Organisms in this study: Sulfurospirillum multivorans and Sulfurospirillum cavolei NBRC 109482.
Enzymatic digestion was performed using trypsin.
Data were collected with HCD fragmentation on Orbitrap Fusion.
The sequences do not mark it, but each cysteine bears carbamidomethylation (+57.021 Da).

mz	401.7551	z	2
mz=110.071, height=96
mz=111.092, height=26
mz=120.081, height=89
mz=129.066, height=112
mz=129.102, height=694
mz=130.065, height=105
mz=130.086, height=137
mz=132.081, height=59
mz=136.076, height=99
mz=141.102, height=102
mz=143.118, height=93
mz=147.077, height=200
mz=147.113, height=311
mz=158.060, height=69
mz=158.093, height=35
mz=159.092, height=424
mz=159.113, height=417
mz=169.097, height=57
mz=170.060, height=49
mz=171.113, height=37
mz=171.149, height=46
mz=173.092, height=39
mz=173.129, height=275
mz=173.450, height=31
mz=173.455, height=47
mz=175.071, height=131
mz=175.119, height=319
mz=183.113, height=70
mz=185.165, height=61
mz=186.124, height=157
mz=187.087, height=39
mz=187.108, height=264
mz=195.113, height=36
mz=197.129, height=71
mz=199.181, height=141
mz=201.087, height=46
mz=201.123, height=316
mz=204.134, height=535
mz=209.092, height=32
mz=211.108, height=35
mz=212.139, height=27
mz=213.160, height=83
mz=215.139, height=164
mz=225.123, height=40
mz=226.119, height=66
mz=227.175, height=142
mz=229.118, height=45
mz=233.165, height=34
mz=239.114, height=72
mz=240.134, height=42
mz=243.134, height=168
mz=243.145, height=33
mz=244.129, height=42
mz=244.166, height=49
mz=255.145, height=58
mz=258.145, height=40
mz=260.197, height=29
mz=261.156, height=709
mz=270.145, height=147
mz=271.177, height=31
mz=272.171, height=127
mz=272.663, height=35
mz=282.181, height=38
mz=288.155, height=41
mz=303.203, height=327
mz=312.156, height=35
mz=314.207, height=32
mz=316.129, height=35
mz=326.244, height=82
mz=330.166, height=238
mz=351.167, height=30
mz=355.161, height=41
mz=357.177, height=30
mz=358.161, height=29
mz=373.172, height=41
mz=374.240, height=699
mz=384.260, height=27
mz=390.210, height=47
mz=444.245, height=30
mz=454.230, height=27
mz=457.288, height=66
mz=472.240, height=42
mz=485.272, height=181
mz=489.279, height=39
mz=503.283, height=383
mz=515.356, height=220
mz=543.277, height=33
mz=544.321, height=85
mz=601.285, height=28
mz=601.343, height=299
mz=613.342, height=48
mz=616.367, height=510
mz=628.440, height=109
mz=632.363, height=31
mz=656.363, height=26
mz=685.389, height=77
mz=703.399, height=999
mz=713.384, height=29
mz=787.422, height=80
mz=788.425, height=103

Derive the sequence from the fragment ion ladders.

From precursor m/z 401.7551 and charge 2+, the neutral mass comes to 801.496 Da.

y-ion ladder, read starting at the C-terminus, from H2O plus a proton (19.018):
y1 147.113: +128.095 = K
y2 204.134: +57.021 = G
y3 303.203: +99.069 = V
y5 515.356: +212.153 = maybe L/I + V; order not shown
y6 628.440: +113.084 = L/I
Step from the final y ion to the whole peptide (MH+): 174.06 = a mass that would fit S + S

Start at 1.007 (a proton) and follow the b series from the N-terminus:
b2 175.071: +174.064 = a mass that would fit S + S
b3 288.155: +113.084 = L/I

What the steps support is (174.064 Da)L(212.153 Da)VGK; they leave the rest open. Each L may be isoleucine.

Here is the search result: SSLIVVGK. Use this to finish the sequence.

174.064 = SS (calculated 174.064)
212.153 = IV (calculated 212.152)
Calculated mass 801.496 Da; observed 801.496 Da.

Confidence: 0.99
Assignments: [(129.102, "y1-H2O"), (204.134, "y2"), (303.203, "y3"), (147.113, "y1"), (187.108, "y2-NH3"), (515.356, "y5"), (147.077, "a2"), (186.124, "y2-H2O"), (270.145, "b3-H2O"), (130.086, "y1-NH3"), (175.071, "b2"), (628.440, "y6"), (288.155, "b3"), (384.260, "y4-H2O")]